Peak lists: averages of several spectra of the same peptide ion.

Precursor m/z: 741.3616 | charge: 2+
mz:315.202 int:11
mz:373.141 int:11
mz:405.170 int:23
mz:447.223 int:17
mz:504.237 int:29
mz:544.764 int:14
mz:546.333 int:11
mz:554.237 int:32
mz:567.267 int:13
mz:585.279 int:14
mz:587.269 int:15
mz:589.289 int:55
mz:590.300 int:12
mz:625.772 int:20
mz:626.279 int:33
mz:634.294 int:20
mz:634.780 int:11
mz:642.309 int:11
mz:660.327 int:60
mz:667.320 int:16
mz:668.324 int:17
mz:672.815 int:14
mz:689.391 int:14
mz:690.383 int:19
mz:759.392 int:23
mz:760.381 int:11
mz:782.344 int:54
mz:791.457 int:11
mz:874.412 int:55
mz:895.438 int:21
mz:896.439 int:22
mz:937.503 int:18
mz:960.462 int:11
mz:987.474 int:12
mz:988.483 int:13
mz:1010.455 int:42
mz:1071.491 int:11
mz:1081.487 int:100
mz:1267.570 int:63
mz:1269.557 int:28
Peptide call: TLWADLDIEYDK
Reliability: 99%
PTMs: none
Formula: C68H100N14O23
Calculated monoisotopic mass: 1480.7086 Da
Share of listed intensity explained: 42%
Residues whose order the peaks leave open: T1-L2, E9-K12
What each peak is:
373.141: int(WAD)
554.237: y_4
587.269: b_5
625.772: y_10-17^2
634.294: y_10^2
667.320: y_5
782.344: y_6
895.438: y_7
896.439: y_7 13C
1010.455: y_8
1081.487: y_9
1267.570: y_10

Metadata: Taxonomy: Zea mays. Tandem mass spectra were obtained by CID.